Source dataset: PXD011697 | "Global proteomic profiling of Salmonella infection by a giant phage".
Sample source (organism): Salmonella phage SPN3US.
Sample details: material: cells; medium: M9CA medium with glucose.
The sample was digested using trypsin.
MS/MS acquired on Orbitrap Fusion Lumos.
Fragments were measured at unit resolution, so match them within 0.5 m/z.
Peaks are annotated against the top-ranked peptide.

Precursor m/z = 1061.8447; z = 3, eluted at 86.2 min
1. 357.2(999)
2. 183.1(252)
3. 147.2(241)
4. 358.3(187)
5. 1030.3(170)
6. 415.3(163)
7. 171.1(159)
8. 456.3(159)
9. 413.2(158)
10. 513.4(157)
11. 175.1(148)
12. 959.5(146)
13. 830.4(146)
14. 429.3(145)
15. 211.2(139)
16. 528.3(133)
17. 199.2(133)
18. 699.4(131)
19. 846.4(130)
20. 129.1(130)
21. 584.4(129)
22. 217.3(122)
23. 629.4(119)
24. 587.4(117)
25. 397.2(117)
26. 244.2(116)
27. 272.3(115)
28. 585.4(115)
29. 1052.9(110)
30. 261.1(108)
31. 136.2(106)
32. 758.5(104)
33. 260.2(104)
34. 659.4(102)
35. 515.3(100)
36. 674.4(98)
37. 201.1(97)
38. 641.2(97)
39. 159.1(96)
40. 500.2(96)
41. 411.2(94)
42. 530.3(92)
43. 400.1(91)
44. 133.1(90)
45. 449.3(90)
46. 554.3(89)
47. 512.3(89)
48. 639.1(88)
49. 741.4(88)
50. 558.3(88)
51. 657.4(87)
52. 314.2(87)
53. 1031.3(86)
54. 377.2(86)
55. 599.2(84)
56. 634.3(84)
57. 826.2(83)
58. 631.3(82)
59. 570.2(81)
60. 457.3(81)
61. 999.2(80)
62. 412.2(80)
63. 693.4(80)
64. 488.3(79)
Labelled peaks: 147.2 is y1 +K | 260.2 is y2 +I | 357.2 is y3 +P | 456.3 is y4 +V | 513.4 is y5 +G | 584.4 is y6 +A | 699.4 is y7 +D | 846.4 is y8 +M(ox) | 199.2 is b2 +VV | 415.3 is b4 +SE | 528.3 is b5 +I | 629.4 is b6 +T | 758.5 is b7 +E | 129.1 is y1-H2O | 397.2 is b4-H2O | 171.1 is a2 | 959.5 is y9 or b9 | 358.3 is y3 M+1
Peptide: VVSEITESNGSSSMASVC(cam)GASLALM(ox)DAGVPIK, probable, 90%
Formula: C131H223N35O50S3; Theoretical neutral mass: 3182.5145 Da; Share of listed intensity explained: 42%; Order not fixed by the main ion series: S3-E4, S8-L24